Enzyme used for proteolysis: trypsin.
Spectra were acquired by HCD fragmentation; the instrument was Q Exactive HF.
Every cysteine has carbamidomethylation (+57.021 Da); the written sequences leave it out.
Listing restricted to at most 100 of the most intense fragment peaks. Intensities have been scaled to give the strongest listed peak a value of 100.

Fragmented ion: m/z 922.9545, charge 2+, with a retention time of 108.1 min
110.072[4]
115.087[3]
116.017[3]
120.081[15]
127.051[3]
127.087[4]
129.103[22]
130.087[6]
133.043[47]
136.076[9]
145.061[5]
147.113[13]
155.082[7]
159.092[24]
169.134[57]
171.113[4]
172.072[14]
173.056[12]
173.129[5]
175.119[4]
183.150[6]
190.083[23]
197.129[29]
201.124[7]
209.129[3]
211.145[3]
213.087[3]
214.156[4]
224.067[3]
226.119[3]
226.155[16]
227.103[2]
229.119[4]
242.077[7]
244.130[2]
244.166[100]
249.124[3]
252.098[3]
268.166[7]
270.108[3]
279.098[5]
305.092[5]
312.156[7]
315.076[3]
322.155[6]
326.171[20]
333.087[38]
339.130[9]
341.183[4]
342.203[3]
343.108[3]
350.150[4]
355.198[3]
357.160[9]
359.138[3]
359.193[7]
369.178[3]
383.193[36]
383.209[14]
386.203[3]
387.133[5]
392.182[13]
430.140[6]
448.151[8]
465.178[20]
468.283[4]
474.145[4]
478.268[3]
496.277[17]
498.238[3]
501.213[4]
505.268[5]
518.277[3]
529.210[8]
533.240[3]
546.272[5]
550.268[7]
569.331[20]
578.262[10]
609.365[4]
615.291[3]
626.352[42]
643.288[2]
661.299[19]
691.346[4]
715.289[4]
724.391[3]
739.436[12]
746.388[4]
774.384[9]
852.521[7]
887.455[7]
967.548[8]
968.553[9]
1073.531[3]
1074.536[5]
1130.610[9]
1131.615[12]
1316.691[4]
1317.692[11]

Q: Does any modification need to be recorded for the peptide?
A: The answer is no.

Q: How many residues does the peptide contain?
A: The peptide has 16 residues.

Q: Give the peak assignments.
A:
y1-H2O 129.103
y1-NH3 130.087
imm C(cam) 133.043
imm Y 136.076
a2 145.061
y1 147.113
imm W 159.092
b2 173.056
y2-H2O 226.155
y2 244.166
int IGP 268.166
a3 305.092
b3-H2O 315.076
int PLD 326.171
b3 333.087
y3-H2O 341.183
int DII 342.203
int CPV 357.160
y3 359.193
int GPLD 383.193
int PVW 383.209
int YDI 392.182
b4 430.140
int WYD 465.178
a5 501.213
int YDII 505.268
b5 529.210
int PVWY 546.272
y5 569.331
int WYDI 578.262
y6 626.352
int PVWYD 661.299
b6 715.289
y7 739.436
int PVWYDI 774.384
y8 852.521
y9 967.548
y9 13C 968.553
y10 1130.610
y10 13C 1131.615
y11 1316.691

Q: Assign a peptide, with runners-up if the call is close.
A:
- DGCPVWYDIIGPLDPK (very high, 99%)

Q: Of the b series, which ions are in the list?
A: b2, b3, b4, b5 and b6.

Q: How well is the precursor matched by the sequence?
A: From the calculated m/z, 922.9480, an error of +7.0 ppm follows.

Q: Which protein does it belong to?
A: SEC14-like 3 (S. cerevisiae) (Sec14l3, Q5SQ27), residues 94 to 109.

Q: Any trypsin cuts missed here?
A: Count: 0.